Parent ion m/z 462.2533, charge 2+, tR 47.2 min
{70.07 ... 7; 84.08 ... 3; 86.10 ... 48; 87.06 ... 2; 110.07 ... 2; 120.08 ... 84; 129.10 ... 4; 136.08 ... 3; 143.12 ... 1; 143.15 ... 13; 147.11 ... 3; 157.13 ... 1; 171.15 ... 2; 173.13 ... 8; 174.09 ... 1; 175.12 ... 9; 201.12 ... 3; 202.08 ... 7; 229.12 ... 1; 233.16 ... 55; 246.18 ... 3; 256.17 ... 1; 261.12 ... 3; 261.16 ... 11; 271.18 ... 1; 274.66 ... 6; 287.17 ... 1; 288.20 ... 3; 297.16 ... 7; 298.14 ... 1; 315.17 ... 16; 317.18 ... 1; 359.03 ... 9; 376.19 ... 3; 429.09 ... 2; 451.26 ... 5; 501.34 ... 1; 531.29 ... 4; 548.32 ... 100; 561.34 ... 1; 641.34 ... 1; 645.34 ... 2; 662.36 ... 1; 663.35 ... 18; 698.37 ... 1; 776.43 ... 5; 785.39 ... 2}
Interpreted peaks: 70.07: P immonium, 86.10: L/I immonium, 120.08: F immonium, 136.08: Y immonium, 175.12: y1, 201.12: int(LD-CO), 229.12: int(LD), 233.16: a2, 261.12: int(PY), 261.16: b2, 271.18: y2-NH3, 274.66: y4++, 288.20: y2, 376.19: b3, 451.26: y3, 531.29: y4-NH3, 548.32: y4, 645.34: y5-H2O, 663.35: y5, 776.43: y6
Suggested sequence: FLDPYIR (confidence 99%)
Mods: none; Share of listed intensity explained: 79%; Backbone bonds with an ion: 6 of 6; Organism: Sordaria macrospora; Neutral mass: 922.492 Da

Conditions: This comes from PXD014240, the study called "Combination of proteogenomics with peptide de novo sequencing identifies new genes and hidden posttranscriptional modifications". The sample under study is from Sordaria macrospora. Conditions of this sample: strain: R19027 (wild type); genotype: wild type; genome: PRJNA391581; material: mycelium; time: 7 days; medium: BMM liquid medium; method: trypsin digestion, pH 8. Protein digestion was performed with trypsin.